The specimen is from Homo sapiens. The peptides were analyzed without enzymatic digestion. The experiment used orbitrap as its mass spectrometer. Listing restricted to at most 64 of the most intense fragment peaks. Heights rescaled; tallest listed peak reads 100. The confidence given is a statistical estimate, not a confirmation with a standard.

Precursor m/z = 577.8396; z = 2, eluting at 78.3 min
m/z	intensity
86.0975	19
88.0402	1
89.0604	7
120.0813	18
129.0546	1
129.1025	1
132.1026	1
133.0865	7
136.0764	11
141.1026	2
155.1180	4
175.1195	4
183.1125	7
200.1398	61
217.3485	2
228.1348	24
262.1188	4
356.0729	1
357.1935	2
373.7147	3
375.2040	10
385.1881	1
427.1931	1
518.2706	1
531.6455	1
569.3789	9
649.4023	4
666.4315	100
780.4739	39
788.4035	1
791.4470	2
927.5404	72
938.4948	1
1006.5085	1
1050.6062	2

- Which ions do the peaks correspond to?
  86.0975 imm L/I
120.0813 imm F
175.1195 y1
200.1398 a2
228.1348 b2
262.1188 int FN
357.1935 b3-H2O
375.2040 b3
569.3789 y5
649.4023 y6-NH3
666.4315 y6
780.4739 y7
927.5404 y8

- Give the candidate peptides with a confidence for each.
  NIFNPPIIAR (99%)

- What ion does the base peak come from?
  That peak, m/z 666.4315, is y6: the last 6 residues (PPIIAR), charge 1+.

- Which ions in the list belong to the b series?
  b2 and b3.